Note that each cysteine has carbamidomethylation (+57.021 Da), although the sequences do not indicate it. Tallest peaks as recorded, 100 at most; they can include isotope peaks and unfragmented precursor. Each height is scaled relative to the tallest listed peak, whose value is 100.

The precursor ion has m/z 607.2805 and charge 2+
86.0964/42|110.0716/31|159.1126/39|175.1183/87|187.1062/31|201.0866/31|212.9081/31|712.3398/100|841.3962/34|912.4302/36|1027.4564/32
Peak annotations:
m/z 175.1183: y1 +R
m/z 712.3398: y6
m/z 841.3962: y7 +E
m/z 912.4302: y8 +A
m/z 1027.4564: y9 +D
m/z 187.1062: b2 +VS
m/z 159.1126: a2
m/z 201.0866: internal AE
Candidates:
1) VSDAESFAMTR - near certain
Mods: none
Molecular formula: C50H80N14O19S
Calculated mass: 1212.5445 Da
Mass error: +1.6 ppm
Matched intensity: 79%
Bonds covered: 5 of 10
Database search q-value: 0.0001

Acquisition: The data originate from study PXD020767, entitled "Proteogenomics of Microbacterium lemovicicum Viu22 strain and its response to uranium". Taxon: Microbacterium sp. LEw-1055. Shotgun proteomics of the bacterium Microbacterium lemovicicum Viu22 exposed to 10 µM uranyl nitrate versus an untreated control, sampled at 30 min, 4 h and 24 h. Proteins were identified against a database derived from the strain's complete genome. Proteins separated by SDS-PAGE, bands sliced and digested with trypsin; peptides analysed by nanoLC-MS/MS on a Q Exactive HF with a 180-min gradient. Recorded for this sample: strain: Viu22. Cleaved with trypsin. Instrument used: Q Exactive HF.